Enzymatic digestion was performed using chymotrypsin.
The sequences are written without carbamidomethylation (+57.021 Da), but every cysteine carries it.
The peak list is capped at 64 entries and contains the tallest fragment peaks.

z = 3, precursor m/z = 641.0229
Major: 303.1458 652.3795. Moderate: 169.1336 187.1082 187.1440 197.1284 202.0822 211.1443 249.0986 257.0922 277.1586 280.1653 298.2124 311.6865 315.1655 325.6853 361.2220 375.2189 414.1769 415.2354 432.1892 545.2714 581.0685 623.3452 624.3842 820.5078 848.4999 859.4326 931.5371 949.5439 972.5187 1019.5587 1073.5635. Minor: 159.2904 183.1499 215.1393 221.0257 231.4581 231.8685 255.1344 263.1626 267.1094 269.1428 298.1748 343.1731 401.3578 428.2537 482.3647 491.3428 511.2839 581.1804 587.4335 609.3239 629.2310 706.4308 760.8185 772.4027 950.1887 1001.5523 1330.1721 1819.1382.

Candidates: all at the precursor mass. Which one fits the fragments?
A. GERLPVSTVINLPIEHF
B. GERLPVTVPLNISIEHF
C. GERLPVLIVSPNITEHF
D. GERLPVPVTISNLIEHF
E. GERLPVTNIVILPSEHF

Best fit: D

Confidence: 99%
Fragment ions:
y2	303.1458
y3	432.1892
y4	545.2714
y6	772.4027
y7	859.4326
y8	972.5187
y9	1073.5635
b3	343.1731
b5^2	277.1586
b6	652.3795
b7^2	375.2189
b8	848.4999
b9	949.5439
y3-18	414.1769
b9-18	931.5371
a6	624.3842
a8	820.5078
internal PV-28	169.1336
internal LP-28	183.1499
internal TI-28	187.1440
internal PV	197.1284
internal SN	202.0822
internal LP	211.1443
internal TI	215.1393
internal EH-18	249.0986
internal EH	267.1094
internal PVT-18	280.1653
internal PVT	298.1748
internal ISN	315.1655
internal ISNL	428.2537